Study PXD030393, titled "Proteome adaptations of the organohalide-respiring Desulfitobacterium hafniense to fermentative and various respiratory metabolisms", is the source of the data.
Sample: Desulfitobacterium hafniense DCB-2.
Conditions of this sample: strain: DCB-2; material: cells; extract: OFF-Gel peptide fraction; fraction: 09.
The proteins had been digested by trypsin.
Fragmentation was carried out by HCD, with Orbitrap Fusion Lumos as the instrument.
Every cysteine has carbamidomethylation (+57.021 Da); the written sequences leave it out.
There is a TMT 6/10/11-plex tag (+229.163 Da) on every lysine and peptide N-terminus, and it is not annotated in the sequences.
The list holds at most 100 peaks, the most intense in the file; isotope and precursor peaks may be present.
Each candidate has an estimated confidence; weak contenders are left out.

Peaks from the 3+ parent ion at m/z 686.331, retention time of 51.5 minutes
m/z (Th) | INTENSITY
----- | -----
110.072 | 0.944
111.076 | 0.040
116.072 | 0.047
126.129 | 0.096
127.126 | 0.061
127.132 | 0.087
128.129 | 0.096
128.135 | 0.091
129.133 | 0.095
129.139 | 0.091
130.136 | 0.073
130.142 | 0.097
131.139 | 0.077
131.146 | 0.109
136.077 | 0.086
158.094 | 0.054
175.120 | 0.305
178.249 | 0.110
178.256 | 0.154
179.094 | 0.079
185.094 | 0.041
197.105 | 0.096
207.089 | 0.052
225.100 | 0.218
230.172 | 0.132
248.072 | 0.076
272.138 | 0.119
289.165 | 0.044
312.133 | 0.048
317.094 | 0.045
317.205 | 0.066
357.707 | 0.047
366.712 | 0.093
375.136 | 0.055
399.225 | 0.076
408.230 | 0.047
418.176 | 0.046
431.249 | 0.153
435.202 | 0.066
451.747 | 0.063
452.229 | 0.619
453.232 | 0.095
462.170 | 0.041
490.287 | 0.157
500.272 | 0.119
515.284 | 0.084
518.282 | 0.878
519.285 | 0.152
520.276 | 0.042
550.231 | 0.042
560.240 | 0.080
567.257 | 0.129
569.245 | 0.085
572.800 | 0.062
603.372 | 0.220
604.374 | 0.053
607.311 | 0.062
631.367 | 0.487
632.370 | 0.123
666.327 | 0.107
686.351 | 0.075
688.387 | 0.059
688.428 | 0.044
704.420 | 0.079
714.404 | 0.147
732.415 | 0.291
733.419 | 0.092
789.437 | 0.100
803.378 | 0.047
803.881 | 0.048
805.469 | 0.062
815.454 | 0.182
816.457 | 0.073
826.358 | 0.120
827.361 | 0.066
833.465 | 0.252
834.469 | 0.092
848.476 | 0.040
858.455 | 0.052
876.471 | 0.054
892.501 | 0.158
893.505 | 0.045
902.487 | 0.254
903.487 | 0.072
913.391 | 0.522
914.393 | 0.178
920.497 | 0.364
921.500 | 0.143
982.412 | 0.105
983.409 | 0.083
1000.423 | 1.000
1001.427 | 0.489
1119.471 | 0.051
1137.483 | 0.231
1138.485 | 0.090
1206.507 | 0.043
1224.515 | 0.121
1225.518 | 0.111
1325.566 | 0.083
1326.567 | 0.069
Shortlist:
* SGGSITTSHSSCVDYNR (firm)
Formula: C80[13C]4H134N25[15N]O32S; Monoisotopic mass: 2055.9483 Da; Protein match: Aspartyl/glutamyl-tRNA(Asn/Gln) amidotransferase subunit B (gatB, B8FXM2); Position in protein: 134-150; Organism: Desulfitobacterium hafniense; Precursor neutral mass: 2055.971 Da; Order taken from the database: none
Fragment ions:
ion	m/z
imm. H	110.072
imm. H 13C	111.076
reporter ion	126.129
reporter ion	127.126
reporter ion	127.132
reporter ion	128.129
reporter ion	128.135
reporter ion	129.133
reporter ion	129.139
reporter ion	130.136
reporter ion	130.142
reporter ion	131.139
reporter ion	131.146
imm. Y	136.077
y1-NH3+	158.094
y1+	175.120
int SH-CO	197.105
int SH-H2O	207.089
int SH	225.100
whole tag	230.172
int SC	248.072
y2-NH3+	272.138
y2+	289.165
int SHS	312.133
b1+	317.205
int CVD	375.136
b3+	431.249
y3-NH3+	435.202
y3+	452.229
y3+ 13C	453.232
int SCVD	462.170
a4+	490.287
b4-H2O+	500.272
b4+	518.282
b4+ 13C	519.285
b9-H2O++	520.276
y4-NH3+	550.231
y9-H2O++	560.240
y4+	567.257
y9++	569.245
b10++	572.800
a5+	603.372
a5+ 13C	604.374
b11-H2O++	607.311
b5+	631.367
b5+ 13C	632.370
y5+	666.327
a6+	704.420
b6-H2O+	714.404
b6+	732.415
b6+ 13C	733.419
b14++	803.378
b14++ 13C	803.881
a7+	805.469
b7-H2O+	815.454
b7-H2O+ 13C	816.457
y6+	826.358
y6+ 13C	827.361
b7+	833.465
b7+ 13C	834.469
a8+	892.501
a8+ 13C	893.505
b8-H2O+	902.487
b8-H2O+ 13C	903.487
y7+	913.391
y7+ 13C	914.393
b8+	920.497
b8+ 13C	921.500
y8-H2O+	982.412
y8-H2O+ 13C	983.409
y8+	1000.423
y8+ 13C	1001.427
y9-H2O+	1119.471
y9+	1137.483
y9+ 13C	1138.485
y10-H2O+	1206.507
y10+	1224.515
y10+ 13C	1225.518
y11+	1325.566
y11+ 13C	1326.567